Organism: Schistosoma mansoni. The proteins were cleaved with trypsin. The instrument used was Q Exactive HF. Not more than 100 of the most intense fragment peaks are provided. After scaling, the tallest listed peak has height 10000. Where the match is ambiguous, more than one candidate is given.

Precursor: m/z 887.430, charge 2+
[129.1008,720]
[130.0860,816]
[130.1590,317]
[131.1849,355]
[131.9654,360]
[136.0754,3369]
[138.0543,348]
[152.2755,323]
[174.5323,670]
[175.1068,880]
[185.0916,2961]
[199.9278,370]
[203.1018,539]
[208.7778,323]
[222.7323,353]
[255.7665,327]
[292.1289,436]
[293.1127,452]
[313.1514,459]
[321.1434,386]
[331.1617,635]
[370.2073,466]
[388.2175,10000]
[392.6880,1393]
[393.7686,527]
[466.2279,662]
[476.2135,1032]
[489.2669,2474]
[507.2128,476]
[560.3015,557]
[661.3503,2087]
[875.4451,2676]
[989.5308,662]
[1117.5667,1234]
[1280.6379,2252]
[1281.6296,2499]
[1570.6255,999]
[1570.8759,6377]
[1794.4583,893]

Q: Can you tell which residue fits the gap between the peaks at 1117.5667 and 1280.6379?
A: That is a gap of 163.0712, so it matches tyrosine (Y) (residue mass 163.0633).

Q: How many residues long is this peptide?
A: It has 17 residues.

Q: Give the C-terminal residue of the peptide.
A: K = lysine.

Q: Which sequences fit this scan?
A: TTAGYYELDVTATPGSK
Certainty: 99%
Lower-ranked matches: none found

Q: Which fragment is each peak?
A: 388.2175 [y4], 489.2669 [y5], 560.3015 [y6], 661.3503 [y7], 875.4451 [y9], 1117.5667 [y11], 1280.6379 [y12], 203.1018 [b2], 331.1617 [b4], 129.1008 [y1-18], 130.0860 [y1-17], 370.2073 [y4-18], 185.0916 [b2-18], 313.1514 [b4-18], 476.2135 [b5-18], 175.1068 [a2], 292.1289 [internal AGY], 293.1127 [internal YE], 136.0754 [immonium Y]

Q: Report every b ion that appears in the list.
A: b2 and b4.